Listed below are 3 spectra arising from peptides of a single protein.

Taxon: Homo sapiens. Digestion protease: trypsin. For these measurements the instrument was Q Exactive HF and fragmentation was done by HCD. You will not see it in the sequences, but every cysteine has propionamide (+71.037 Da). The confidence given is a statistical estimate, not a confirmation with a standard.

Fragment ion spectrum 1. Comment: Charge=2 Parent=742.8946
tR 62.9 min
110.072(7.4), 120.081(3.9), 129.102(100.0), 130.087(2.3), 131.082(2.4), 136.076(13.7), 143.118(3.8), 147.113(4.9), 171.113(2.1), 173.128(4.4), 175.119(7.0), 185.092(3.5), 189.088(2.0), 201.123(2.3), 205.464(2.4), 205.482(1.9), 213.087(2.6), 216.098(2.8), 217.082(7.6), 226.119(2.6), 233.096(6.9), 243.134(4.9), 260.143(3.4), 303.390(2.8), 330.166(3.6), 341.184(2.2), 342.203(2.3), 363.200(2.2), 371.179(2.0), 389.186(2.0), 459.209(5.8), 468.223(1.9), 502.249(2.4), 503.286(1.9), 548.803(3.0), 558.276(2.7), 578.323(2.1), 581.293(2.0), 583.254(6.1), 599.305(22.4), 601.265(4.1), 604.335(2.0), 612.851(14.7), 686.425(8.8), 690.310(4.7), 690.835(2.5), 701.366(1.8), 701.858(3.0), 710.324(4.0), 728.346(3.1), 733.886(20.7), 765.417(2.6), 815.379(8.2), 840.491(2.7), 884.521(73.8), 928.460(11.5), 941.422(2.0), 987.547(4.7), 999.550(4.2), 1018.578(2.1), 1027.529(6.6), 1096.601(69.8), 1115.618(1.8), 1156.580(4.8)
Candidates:
1) EMKPDPTPLLTSR | 99%
Annotation:
mz,ion
175.119,y1+
185.092,int. PD-CO
189.088,int. TS
213.087,int. PD
233.096,a2+
260.143,int. MK
341.184,int. KPD
363.200,y3+
371.179,b3-H2O+
389.186,b3+
468.223,b4-H2O+
548.803,y10++
583.254,b5-H2O+
601.265,b5+
604.335,y11-NH3++
612.851,y11++
686.425,y6+
733.886,parent-H2O++
884.521,y8+
999.550,y9+
1096.601,y10+

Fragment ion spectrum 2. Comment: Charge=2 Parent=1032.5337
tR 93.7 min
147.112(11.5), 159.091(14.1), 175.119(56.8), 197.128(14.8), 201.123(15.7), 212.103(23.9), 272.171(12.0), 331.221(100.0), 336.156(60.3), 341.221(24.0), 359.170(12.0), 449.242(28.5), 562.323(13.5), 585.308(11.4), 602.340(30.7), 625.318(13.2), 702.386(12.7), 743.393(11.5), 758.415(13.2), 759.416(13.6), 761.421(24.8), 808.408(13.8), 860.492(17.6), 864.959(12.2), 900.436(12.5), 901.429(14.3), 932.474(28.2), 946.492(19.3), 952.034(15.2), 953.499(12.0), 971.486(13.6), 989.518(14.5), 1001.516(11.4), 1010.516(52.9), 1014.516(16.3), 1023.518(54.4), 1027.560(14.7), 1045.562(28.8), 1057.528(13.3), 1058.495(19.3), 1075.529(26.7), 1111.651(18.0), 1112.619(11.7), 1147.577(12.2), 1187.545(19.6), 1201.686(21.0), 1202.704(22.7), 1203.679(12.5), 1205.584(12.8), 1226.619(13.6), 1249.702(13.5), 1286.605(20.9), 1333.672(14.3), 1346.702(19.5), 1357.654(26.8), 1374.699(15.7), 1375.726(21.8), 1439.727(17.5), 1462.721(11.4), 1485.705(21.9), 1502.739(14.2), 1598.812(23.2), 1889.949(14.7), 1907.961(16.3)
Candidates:
1) TAYILQAVESAWEGVDRR | 99%
Annotation:
mz,ion
159.091,Imm-W
175.119,y1+
331.221,y2+
336.156,b3+
449.242,b4+
562.323,b5+
585.308,y5-NH3+
602.340,y5+
761.421,b7+
808.408,y14++
860.492,b8+
864.959,y15++
900.436,y7-NH3+
946.492,y16++
971.486,y8-NH3+
989.518,b9+
1023.518,parent-H2O++
1057.528,y9-H2O+
1058.495,y9-NH3+
1075.529,y9+
1187.545,y10-NH3+
1286.605,y11-NH3+
1333.672,b12+
1357.654,y12-NH3+
1374.699,y12+
1462.721,b13+
1485.705,y13-NH3+
1502.739,y13+
1598.812,y14-NH3+
1889.949,b17+

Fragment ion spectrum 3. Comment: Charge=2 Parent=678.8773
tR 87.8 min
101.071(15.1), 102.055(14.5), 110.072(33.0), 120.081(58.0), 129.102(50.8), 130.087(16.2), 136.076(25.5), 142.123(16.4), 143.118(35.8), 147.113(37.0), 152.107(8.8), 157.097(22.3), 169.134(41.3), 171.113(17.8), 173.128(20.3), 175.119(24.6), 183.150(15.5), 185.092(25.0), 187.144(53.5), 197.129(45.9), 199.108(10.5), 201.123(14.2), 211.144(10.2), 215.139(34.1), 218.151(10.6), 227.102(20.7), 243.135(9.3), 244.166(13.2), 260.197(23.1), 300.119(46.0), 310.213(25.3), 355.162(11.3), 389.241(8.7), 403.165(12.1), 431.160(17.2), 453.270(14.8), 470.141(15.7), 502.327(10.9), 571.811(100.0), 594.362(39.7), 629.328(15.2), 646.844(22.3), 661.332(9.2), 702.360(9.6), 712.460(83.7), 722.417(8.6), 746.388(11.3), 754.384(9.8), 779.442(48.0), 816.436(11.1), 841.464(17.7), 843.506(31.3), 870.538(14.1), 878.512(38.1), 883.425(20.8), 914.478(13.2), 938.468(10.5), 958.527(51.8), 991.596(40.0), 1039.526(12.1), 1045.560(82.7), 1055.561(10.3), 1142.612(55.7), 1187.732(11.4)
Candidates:
1) LTPSDMPLLELK | 99%
Annotation:
mz,ion
102.055,Imm-E
129.102,y1-H2O+
130.087,y1-NH3+
147.113,y1+
187.144,a2+
197.129,b2-H2O+
215.139,b2+
260.197,y2+
300.119,int. PSD
389.241,y3+
431.160,int. PSDM
453.270,int. PLLE
502.327,y4+
571.811,y10++
712.460,y6+
843.506,y7+
958.527,y8+
1045.560,y9+
1142.612,y10+

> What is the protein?
Activating signal cointegrator 1 complex subunit 2 (ASCC2, Q9H1I8).

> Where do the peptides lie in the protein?
LTPSDMPLLELK (232-243), TAYILQAVESAWEGVDRR (392-409), EMKPDPTPLLTSR (524-536).

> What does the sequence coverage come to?
The coverage comes to 43 of 757 residues, or 6%.